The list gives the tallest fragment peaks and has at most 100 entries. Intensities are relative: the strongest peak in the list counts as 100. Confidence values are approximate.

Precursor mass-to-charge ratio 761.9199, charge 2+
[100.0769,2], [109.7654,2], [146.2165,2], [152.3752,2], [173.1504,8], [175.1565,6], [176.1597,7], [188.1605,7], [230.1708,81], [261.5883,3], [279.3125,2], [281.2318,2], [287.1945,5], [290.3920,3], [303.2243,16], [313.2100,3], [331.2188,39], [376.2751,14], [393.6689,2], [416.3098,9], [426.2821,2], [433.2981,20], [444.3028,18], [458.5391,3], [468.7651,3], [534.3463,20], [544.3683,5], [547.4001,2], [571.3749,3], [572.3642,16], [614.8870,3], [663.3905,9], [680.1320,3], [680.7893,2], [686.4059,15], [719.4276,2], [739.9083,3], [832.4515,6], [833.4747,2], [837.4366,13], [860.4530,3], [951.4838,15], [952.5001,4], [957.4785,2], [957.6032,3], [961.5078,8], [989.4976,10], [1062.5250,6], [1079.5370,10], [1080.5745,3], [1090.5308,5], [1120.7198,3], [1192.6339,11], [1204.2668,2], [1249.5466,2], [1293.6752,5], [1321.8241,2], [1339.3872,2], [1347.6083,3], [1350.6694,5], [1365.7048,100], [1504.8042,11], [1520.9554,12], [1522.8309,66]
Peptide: (+229.16)-TLQNC(+71.04)ETGK(+229.16)
ID confidence: confident, 99%
Chemical formula: C58[13C]8H113N15[15N]2O21S | Calculated mass: 1521.8227 Da | Intensity explained: 59% | Backbone bonds with an ion: 8 of 8 | Source protein: ADP-ribose glycohydrolase MACROD1 (Macrod1, Q922B1) | Taxon: Mus musculus | Precursor neutral mass: 1521.825 Da | Order not shown by the fragments: none
Peak labels: 376.2751 = y1, 433.2981 = y2, 534.3463 = y3, 663.3905 = y4, 837.4366 = y5, 951.4838 = y6, 1079.5370 = y7, 1192.6339 = y8, 331.2188 = b1, 444.3028 = b2, 572.3642 = b3, 686.4059 = b4, 860.4530 = b5, 989.4976 = b6, 303.2243 = a1, 416.3098 = a2, 544.3683 = a3, 1522.8309 = prec, 230.1708 = intact tag

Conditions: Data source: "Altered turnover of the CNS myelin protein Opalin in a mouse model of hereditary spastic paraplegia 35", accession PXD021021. Sample from Mus musculus. Experimental condition: material: brain myelin; mixed conditions: wild type and FA2H knockout at 6, 13 and 17 months. The proteins had been digested by trypsin. Which instrument? LTQ Orbitrap Velos. Multiply charged fragments may be listed at their singly charged m/z, since the data were charge-deconvoluted.